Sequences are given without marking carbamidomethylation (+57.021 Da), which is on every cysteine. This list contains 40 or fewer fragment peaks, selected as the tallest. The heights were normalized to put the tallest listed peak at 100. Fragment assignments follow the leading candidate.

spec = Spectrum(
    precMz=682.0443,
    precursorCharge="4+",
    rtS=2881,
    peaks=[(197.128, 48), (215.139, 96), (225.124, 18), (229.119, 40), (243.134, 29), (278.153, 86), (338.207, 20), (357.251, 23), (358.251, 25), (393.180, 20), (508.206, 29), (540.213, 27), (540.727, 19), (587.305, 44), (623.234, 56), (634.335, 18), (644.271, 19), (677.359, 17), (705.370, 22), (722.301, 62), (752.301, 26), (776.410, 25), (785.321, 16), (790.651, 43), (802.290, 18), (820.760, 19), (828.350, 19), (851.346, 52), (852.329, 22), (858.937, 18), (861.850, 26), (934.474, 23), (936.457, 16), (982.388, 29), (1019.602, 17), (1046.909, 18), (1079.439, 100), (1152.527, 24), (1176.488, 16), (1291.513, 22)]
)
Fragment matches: y2 +MK = 278.15, y3 +D = 393.18, y4 +D = 508.21, y5 +D = 623.23, y6 +V = 722.30, y7 +E = 851.35, y8 +M = 982.39, y9 +P = 1079.44, y14++ = 861.85, y19+++ = 752.30, y20+++ +D = 790.65, y21+++ +L = 828.35, b2 +EL = 243.13, b2-H2O = 225.12, b3-H2O = 338.21, a2 = 215.14, internal LD = 229.12, internal PCKEE = 644.27
Putative peptide: ELLDSDSDKPCKEEPMEVDDDMK
Confidence: 99%
Mods: only the fixed ones
Calculated monoisotopic mass: 2724.1452 Da
Intensity explained: 61%
Bonds covered: 12 of 22
From protein: Nucleosome-remodeling factor subunit BPTF (BPTF, Q12830)
Residues: 1127-1149
Protein's organism: Homo sapiens
Observed mass: 2724.148 Da

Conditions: In terms of species, the sample is from Homo sapiens. Recorded for this sample: strain: U2OS; treatment: untreated; time: 0 h; extract: His10-SUMO-2 conjugate purification (denaturing). The protease here was trypsin. Note that fragmentation was by HCD.